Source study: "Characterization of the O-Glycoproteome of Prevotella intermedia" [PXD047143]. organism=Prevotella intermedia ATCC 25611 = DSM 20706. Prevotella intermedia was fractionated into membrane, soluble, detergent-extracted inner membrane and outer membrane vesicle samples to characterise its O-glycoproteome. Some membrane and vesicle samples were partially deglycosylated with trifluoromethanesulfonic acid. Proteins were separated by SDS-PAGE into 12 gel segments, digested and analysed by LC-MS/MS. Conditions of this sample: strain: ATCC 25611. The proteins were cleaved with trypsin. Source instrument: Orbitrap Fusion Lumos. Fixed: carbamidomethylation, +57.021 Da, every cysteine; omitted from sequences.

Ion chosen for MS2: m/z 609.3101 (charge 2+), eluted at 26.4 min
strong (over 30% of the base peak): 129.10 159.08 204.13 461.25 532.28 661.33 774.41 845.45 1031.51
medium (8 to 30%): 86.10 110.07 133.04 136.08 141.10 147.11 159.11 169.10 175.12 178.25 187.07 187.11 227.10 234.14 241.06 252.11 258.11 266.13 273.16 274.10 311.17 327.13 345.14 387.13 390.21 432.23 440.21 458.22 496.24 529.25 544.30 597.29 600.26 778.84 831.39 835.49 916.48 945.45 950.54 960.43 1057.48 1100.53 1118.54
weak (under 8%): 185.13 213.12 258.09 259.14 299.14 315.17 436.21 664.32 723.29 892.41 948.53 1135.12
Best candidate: VSDAALEAATNR
Chance of being right: 99%
Modified residues: none | Calculated mass: 1216.6048 Da | Matched intensity: 52% | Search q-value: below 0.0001 | Precursor neutral mass: 1216.606 Da | Residues whose order the peaks leave open: T10-N11
Fragment matches:
| m/z | ion |
|---|---|
| 86.10 | imm L/I |
| 159.08 | DA-CO internal |
| 159.11 | a2 |
| 169.10 | b2-H2O |
| 175.12 | y1 |
| 185.13 | AL internal |
| 187.07 | DA internal |
| 187.11 | b2 |
| 258.11 | DAA internal |
| 274.10 | SDA internal |
| 345.14 | SDAA internal |
| 390.21 | y3 |
| 461.25 | y4 |
| 532.28 | y5 |
| 661.33 | y6 |
| 774.41 | y7 |
| 845.45 | y8 |
| 916.48 | y9 |
| 1031.51 | y10 |
| 1100.53 | y11-H2O |
| 1118.54 | y11 |
Probably co-isolated: CPESFTYEGK [z=2] - y1 147.11, y2 204.13, b2 258.09, b3 387.13, y4 496.24, y5 597.29, y7 831.39, y8 960.43, y9 1057.48